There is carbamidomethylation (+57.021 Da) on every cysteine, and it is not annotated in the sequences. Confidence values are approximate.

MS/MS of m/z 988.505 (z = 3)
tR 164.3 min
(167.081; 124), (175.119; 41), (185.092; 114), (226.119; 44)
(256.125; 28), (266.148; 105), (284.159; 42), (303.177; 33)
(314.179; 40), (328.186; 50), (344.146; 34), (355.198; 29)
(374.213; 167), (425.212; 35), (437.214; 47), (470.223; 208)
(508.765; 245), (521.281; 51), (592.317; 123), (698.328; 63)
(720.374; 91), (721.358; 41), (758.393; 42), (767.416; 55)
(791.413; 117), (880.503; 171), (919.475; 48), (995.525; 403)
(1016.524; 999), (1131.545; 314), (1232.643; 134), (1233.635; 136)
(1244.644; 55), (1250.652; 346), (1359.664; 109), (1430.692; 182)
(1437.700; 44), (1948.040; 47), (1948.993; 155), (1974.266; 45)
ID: LGFAVAHAIDPSAPSVADLDPQAQAFAQR (prob. 0.99)
Modified residues: none | Chemical formula: C132H203N37O41 | Share of listed intensity explained: 87% | Cleavages seen: 17 of 28 | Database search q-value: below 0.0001 | Species: Pseudomonas aeruginosa | Observed mass: 2962.493 Da | Order not fixed by the main ion series: L1-A8, P11-A13, P14-V16
Ion assignments: 175.119: y1+, 303.177: y2+, 374.213: y3+, 521.281: y4+, 592.317: y5+, 720.374: y6+, 791.413: y7+, 919.475: y8+, 1016.524: y9+, 508.765: y9++, 1131.545: y10+, 1244.644: y11+, 1359.664: y12+, 1430.692: y13+, 767.416: b8+, 880.503: b9+, 995.525: b10+, 1250.652: b13+, 1232.643: b13-H2O+, 758.393: b16-H2O++, 167.081: internal-PS-H2O, 185.092: internal-PS, 226.119: internal-PQ, 266.148: internal-PSV-H2O, 284.159: internal-PSV, 344.146: internal-DLD, 355.198: internal-APSV, 425.212: internal-PQAQ, 437.214: internal-HAID, 470.223: internal-PSVAD

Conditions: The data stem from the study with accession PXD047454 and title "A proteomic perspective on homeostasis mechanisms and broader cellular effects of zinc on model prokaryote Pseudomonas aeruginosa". Biological source: Pseudomonas aeruginosa PAO1. Conditions of this sample: material: cells; medium: M9 minimal medium; time: 16 h (mid-log phase). Protease: trypsin. Instrument used: Q Exactive.